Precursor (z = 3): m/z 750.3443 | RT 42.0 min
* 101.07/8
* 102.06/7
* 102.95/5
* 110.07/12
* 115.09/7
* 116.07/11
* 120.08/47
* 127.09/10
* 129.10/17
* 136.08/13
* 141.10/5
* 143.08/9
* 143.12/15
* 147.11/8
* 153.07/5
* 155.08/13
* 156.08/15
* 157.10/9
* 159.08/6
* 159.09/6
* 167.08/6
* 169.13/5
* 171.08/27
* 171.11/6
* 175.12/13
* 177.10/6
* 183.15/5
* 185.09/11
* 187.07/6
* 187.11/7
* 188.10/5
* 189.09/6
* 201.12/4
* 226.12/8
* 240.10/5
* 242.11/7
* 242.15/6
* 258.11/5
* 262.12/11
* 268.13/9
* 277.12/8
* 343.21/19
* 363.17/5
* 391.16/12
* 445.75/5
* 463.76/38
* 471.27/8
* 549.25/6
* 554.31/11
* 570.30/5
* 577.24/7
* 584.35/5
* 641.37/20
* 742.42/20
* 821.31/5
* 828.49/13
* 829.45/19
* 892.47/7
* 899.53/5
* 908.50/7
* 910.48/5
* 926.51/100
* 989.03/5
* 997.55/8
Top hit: GGFEWN[Deamidated]EDGASTAPSTGLQPAR
Posterior probability: 0.95
Modified residues: deamidation on N6
Precursor error: +3.5 ppm
Intensity explained: 66%
Bonds covered: 13 of 21
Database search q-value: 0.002
Precursor neutral mass: 2248.011 Da
What each peak is:
101.07,Imm-Q
102.06,Imm-E
120.08,Imm-F
143.12,int GL-CO
157.10,int PS-CO
159.08,int AS
159.09,Imm-W
167.08,int PS-H2O
171.08,int ST-H2O
171.11,int GL
175.12,y1
185.09,int PS
189.09,int ST
226.12,int QP
242.15,int LQ
262.12,b3
277.12,int FE
343.21,y3
363.17,a4
391.16,b4
463.76,y9(2+)
471.27,y4
549.25,a5
577.24,b5
584.35,y5
641.37,y6
742.42,y7
821.31,b7
829.45,y8
908.50,y9-H2O
926.51,y9
997.55,y10

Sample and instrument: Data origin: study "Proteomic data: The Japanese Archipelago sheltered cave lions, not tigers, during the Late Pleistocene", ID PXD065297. The digesting enzyme was trypsin. MS instrument: Orbitrap Exploris 480 | fragmentation: HCD.